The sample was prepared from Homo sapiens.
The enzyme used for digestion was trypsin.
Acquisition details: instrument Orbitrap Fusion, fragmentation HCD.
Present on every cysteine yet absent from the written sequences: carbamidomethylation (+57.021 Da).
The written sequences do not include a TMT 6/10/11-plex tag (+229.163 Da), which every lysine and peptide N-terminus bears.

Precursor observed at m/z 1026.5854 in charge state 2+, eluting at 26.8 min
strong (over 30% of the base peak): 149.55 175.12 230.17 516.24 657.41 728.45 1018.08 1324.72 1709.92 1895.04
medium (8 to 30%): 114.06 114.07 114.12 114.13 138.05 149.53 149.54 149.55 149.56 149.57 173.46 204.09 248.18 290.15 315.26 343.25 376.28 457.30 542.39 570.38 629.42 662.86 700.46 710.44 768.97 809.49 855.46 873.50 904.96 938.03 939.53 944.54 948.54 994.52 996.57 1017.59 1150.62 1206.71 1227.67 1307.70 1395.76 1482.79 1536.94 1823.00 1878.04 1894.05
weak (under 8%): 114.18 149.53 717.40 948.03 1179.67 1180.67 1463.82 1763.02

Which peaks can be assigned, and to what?
175.12 -> y1 +R | 290.15 -> y2 +D | 516.24 -> y4 +PE | 873.50 -> y5 +K | 944.54 -> y6 +A | 1227.67 -> y8 +PW | 1324.72 -> y9 +P | 662.86 -> y9++ | 1395.76 -> y10 +A | 1482.79 -> y11 +S | 1709.92 -> y14 +GGL | 855.46 -> y14++ | 343.25 -> b1 +L | 457.30 -> b3 +GG | 570.38 -> b4 +L | 657.41 -> b5 +S | 728.45 -> b6 +A | 1179.67 -> b10 | 1536.94 -> b11 +K | 768.97 -> b11++ | 1763.02 -> b13 +PE | 1878.04 -> b14 +D | 939.53 -> b14++ | 1307.70 -> y9-NH3 | 710.44 -> b6-H2O | 315.26 -> a1 | 542.39 -> a4 | 629.42 -> a5 | 700.46 -> a6 | 1017.59 -> precursor-H2O++ | 1018.08 -> precursor-NH3++ | 809.49 -> internal-PPWAK | 230.17 -> whole tag | 1180.67 -> b10 iso1

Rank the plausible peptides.
  LGGLSAPPWAKPEDR 0.99